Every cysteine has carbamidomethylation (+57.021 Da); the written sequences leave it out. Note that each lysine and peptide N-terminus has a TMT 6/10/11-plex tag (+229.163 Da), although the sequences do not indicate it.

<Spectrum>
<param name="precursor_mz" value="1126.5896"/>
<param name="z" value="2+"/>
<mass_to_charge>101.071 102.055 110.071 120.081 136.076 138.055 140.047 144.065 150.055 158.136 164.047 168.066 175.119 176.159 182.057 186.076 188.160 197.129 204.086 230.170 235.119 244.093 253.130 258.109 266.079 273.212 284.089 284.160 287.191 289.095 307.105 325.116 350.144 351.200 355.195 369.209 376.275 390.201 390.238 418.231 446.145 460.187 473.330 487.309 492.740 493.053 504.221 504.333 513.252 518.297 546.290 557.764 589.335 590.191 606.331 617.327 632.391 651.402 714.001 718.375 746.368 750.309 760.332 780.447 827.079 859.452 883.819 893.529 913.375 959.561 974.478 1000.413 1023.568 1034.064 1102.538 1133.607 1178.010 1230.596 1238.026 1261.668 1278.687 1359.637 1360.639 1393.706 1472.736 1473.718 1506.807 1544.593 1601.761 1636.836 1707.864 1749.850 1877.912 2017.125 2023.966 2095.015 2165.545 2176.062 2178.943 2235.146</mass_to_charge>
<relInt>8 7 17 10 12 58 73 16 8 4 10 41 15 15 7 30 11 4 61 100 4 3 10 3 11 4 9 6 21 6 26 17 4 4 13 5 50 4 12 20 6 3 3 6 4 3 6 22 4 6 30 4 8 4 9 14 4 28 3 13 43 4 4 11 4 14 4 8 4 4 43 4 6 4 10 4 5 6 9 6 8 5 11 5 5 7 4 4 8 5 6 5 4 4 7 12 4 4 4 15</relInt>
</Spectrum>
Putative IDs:
- GMQAEIDQQELEFQK - 99%
Precursor mass error: +3.8 ppm; Matched intensity: 43%; Bonds covered: 14 of 14; From protein: Uncharacterized protein (NEMVEDRAFT_v1g135379, A7SWJ9); Neutral mass: 2251.165 Da; Stretches of unproven order: none
Peak labels:
imm. Q: 101.071
imm. E: 102.055
imm. F: 120.081
tag ion: 230.170
b1: 287.191
y1: 376.275
internal LEF: 390.201
a2: 390.238
b2: 418.231
internal MQAE: 460.187
y2-NH3: 487.309
y2: 504.333
a3: 518.297
b3: 546.290
a4: 589.335
b4: 617.327
y3: 651.402
a5: 718.375
b5: 746.368
y4: 780.447
b6: 859.452
y5: 893.529
b7: 974.478
b8: 1102.538
y7-NH3: 1133.607
b9: 1230.596
y8-NH3: 1261.668
y8: 1278.687
b10: 1359.637
y9: 1393.706
y10: 1506.807
b12: 1601.761

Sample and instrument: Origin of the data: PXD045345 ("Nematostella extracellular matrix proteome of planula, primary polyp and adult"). The material is from Nematostella vectensis. Sample details: material: decellularized mesoglea (extracellular matrix). enzyme=trypsin. The spectra were recorded on Q Exactive.